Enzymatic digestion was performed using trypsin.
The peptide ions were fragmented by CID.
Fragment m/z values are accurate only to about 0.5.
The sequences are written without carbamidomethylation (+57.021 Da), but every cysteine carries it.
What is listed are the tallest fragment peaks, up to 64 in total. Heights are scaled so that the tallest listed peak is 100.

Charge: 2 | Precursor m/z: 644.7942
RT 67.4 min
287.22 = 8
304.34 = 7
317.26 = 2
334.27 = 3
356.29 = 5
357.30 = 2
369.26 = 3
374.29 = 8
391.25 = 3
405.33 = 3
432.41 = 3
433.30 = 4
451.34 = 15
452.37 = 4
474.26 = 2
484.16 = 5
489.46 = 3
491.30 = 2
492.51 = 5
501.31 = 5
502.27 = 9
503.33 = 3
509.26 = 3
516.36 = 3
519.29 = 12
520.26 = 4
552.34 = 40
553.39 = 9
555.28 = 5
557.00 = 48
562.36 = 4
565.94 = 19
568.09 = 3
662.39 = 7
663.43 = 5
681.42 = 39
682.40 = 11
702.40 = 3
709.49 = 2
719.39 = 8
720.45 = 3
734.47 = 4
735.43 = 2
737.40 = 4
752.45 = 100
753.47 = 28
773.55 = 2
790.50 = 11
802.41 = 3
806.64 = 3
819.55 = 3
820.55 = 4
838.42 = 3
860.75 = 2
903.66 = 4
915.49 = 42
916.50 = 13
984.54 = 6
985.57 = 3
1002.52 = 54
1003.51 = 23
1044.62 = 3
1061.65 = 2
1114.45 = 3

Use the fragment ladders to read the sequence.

The precursor's neutral mass is 1287.574 Da, given m/z 644.7942 and charge 2+.

Starting from water plus a proton (19.018), the y series reads from the C-terminus:
y2 304.34: +285.32 = a gap, perhaps E + R, or V + W
y3 451.34: +147.00 = F
y4 552.34: +101.00 = T
y5 681.42: +129.08 = E
y6 752.45: +71.03 = A
y7 915.49: +163.04 = Y
y8 1002.52: +87.03 = S
End of the y ladder to MH+: 286.06 = a stretch that the mass alone does not identify

From the N-terminus, the b series, with one proton (1.007) as its origin:
b(n) 287.22: +286.21 = a stretch that the mass alone does not identify
b(n) 374.29: +87.07 = S
b(n) 737.40: +363.11 = a stretch that the mass alone does not identify
b(n) 838.42: +101.02 = T
b(n) 1114.45: +276.03 = a gap, perhaps E + F, or E + M(+15.99), or L/I + Y
Remaining mass between the last b ion and MH+ - H2O: 156.12 = R

The complement of y 304.34 lies 129.20 from b 1114.45: E

That gives <gap 286.21>SYAETFER; these steps do not settle the rest.

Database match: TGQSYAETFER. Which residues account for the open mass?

286.21 Da is TGQ, whose residues add up to 286.128.
Peptide mass: 1287.573 Da (calculated).

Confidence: very high
What each peak is:
y6	752.45
y8	1002.52
y9-H2O(2+)	557.00
y7	915.49
y4	552.34
y5	681.42
y6 13C	753.47
y8 13C	1003.51
y9(2+)	565.94
y3	451.34
y7 13C	916.50
b5-H2O	519.29
y5 13C	682.40
y4 13C	553.39
b3	287.22
b4	374.29
b7-H2O	719.39
y2	304.34
y8-H2O	984.54
b4-H2O	356.29
y6-H2O	734.47
y3-H2O	433.30
b7	737.40
y3 13C	452.37
b8	838.42
b10	1114.45